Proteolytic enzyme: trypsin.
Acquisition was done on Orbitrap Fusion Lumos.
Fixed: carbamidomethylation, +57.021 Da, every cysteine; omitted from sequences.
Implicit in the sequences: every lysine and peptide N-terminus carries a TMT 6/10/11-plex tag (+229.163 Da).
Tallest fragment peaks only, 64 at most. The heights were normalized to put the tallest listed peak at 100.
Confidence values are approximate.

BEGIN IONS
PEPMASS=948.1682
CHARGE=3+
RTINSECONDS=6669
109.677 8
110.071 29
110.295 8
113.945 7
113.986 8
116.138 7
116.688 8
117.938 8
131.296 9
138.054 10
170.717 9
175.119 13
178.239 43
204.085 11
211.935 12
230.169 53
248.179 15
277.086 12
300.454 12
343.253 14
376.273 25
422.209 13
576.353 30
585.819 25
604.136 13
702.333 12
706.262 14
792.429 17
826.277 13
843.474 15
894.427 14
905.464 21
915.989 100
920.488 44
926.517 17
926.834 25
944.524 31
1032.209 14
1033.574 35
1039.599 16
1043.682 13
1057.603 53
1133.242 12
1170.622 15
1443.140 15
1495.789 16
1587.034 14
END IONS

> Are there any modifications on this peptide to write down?
Yes. The peptide carries the following: oxidation on M11.

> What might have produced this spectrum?
  LVSEGQTLPEM[Oxidation]EIHLQTDAEK: near certain

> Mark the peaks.
110.07 is Imm-H, 230.17 is tag ion, 277.09 is int. EM[Oxidation], 343.25 is b_1, 376.27 is y_1, 576.35 is y_3, 585.82 is y_8^2, 792.43 is y_5, 843.47 is b_6, 905.46 is b_14^2, 920.49 is y_6, 926.52 is b_7-H2O, 926.83 is precursor-CH4SO^3, 944.52 is b_7, 1033.57 is y_7, 1039.60 is b_8-H2O, 1057.60 is b_8, 1170.62 is y_8, 1495.79 is y_11-CH4SO

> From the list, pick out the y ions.
y1, y3, y5, y6, y7 and y8.

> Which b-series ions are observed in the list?
b1, b6, b7, b8 and b14.

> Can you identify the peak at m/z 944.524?
For m/z 944.524, the assignment is b_7: the first 7 residues (LVSEGQT), charge 1+.